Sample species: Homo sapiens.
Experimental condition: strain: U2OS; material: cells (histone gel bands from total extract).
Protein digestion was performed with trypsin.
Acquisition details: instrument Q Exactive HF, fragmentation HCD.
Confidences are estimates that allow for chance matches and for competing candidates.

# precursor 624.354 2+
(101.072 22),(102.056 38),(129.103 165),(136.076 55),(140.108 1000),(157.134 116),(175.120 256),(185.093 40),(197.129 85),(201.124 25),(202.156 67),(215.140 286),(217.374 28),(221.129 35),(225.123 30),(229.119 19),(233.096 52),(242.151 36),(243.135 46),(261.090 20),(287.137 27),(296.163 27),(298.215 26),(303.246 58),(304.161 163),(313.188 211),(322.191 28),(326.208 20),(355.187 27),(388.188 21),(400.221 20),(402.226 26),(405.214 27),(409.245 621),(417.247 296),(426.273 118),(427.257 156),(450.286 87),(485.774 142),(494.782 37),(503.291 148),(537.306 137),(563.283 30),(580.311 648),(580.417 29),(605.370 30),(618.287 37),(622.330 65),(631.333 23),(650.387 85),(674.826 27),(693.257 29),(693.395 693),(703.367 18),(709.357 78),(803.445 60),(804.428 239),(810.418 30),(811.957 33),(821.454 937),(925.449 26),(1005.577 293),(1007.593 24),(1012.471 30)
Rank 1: ELK[Propionyl]QLYLER
Conf.: highly likely, 90%
Not ruled out: n/a
Formula: C57H94N14O17
Explained intensity: 68%
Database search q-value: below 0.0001
Source protein: Actin-related protein 2 (ACTR2, P61160)
Position in protein: 320-328
Protein's organism: Homo sapiens
Neutral mass: 1246.693 Da
Residues whose order the peaks leave open: E1-L2
Matched peaks: 101.07 (immonium Q) | 102.06 (a1) | 136.08 (immonium Y) | 175.12 (y1) | 215.14 (a2) | 225.12 (b2-18) | 242.15 (int QL) | 243.14 (b2) | 287.14 (y2-17) | 298.22 (int LK[Propionyl]) | 304.16 (y2) | 313.19 (int K[Propionyl]Q) | 400.22 (y3-17) | 402.23 (y6-18(2+)) | 405.21 (int QLY) | 409.25 (b3-18) | 417.25 (y3) | 426.27 (int LK[Propionyl]Q) | 427.26 (b3) | 494.78 (y7-17(2+)) | 503.29 (y7(2+)) | 563.28 (y4-17) | 580.31 (y4) | 650.39 (b5-18) | 693.40 (y5) | 803.45 (y6-18) | 804.43 (y6-17) | 821.45 (y6) | 1005.58 (y7)